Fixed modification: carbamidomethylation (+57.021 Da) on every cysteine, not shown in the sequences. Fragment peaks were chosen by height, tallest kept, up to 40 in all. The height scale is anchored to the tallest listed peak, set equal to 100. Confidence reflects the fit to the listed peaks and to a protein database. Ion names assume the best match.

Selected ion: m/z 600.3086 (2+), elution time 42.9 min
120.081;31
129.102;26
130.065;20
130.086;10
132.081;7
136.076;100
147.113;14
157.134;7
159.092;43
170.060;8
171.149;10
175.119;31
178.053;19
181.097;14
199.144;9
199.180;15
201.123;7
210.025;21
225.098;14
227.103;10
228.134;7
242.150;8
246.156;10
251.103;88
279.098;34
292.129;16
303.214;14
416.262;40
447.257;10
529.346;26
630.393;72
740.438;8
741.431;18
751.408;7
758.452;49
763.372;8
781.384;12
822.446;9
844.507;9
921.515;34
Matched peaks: 136.076 imm(Y); 251.103 a2; 630.393 y6; 758.452 y7; 416.262 y4; 921.515 y8; 279.098 b2; 175.119 y1; 529.346 y5; 741.431 y7-NH3; 292.129 internal-YQ; 246.156 y2; 740.438 y7-H2O; 242.150 internal-GLA
Best hit: DYYQTLGLAR (very high, 99%)
Modifications: none
Chemical formula: C54H82N14O17
Calculated mass: 1198.5982 Da
Mass error: +3.7 ppm
Matched intensity: 60%
Backbone bonds with an ion: 7 of 9
Source protein: DnaJ homolog subfamily B member 1 (DNAJB1, P25685)
Organism: Homo sapiens
Measured neutral mass: 1198.603 Da

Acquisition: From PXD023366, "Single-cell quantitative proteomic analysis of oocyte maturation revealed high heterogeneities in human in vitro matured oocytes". Sample species: Homo sapiens. The sample: material: oocyte (single cell); time: metaphase II; treatment: in vivo maturation. Digestion was done with trypsin. The mass spectrometer used was Q Exactive HF, with HCD as the fragmentation method.